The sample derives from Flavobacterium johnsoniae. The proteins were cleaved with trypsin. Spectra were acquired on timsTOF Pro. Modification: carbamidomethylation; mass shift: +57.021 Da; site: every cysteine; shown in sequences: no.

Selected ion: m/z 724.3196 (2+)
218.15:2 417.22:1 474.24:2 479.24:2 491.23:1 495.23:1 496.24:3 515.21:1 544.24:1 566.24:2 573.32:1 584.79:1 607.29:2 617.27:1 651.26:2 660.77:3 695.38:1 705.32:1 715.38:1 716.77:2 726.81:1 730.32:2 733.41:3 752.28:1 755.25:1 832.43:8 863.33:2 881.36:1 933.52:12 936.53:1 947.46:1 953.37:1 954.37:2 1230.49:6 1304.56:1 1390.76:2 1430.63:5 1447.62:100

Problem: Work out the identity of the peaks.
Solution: 1447.62 p; 832.43 y7; 1230.49 b10; 496.24 y4; 651.26 b11++; 863.33 b7-H2O; 474.24 y8++; 218.15 y2; 695.38 y6; 881.36 b7; 947.46 y8

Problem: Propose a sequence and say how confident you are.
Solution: (pyro)-QMEEDHKAYDAK
How sure: 90%
Competing matches: none found

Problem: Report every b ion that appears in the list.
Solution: b7, b10 and b11.

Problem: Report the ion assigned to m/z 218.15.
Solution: m/z 218.15: y2, the last 2 residues (AK), charge 1+.

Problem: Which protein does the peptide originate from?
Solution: LTXXQ motif family protein (SAMN05444388_11379, A0A1M5UB45), residues 202 to 213.

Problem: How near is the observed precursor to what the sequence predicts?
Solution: The calculated m/z is 724.3115, so the error is +11.1 ppm.